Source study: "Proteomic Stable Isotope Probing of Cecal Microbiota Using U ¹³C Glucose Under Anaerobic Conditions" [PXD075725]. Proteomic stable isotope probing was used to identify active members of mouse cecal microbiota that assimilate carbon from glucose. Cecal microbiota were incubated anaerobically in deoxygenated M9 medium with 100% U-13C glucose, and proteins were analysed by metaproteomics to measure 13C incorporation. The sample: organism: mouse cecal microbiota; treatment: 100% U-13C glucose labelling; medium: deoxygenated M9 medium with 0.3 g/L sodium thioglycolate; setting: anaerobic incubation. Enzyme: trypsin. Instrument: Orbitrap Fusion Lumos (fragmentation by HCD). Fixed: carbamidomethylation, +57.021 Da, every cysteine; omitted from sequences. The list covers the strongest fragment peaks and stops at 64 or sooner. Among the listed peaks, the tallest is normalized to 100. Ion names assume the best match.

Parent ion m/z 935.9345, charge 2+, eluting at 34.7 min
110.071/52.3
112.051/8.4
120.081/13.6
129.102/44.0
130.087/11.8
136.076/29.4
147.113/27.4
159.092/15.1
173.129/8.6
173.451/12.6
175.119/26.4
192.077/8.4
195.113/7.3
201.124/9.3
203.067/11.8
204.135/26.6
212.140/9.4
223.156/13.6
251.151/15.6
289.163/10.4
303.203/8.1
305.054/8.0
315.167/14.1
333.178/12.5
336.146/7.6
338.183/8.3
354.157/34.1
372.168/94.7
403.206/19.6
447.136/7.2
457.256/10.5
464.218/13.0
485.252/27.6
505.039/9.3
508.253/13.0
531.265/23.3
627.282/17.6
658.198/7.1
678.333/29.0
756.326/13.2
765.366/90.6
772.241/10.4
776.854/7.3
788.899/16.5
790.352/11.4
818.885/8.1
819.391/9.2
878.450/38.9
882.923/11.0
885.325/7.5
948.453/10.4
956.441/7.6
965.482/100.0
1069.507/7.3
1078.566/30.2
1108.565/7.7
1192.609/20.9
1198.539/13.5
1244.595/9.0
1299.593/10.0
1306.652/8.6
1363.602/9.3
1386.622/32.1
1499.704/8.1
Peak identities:
147.113	y1 +K
204.135	y2 +G
333.178	y3 +E
464.218	y4 +M
627.282	y5 +Y
756.326	y6 +E
956.441	y8 +SL
1198.539	y12
1299.593	y13 +T
1386.622	y14 +S
1499.704	y15 +I
818.885	y16++ +H
372.168	b3 +FSH
485.252	b4 +I
1244.595	b13
129.102	y1-H2O
130.087	y1-NH3
315.167	y3-H2O
354.157	b3-H2O
457.256	a4
338.183	int(SHI)
110.071	Imm-H
120.081	Imm-F
136.076	Imm-Y
819.391	y16++ 13C
Putative peptide: FSHISTGGGASLEYMEGK 0.99
Modified residues: none; Molecular formula: C81H123N21O28S; Precursor error: -1.2 ppm; Share of listed intensity explained: 45%; Backbone bonds with an ion: 12 of 17; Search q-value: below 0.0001; Precursor neutral mass: 1869.854 Da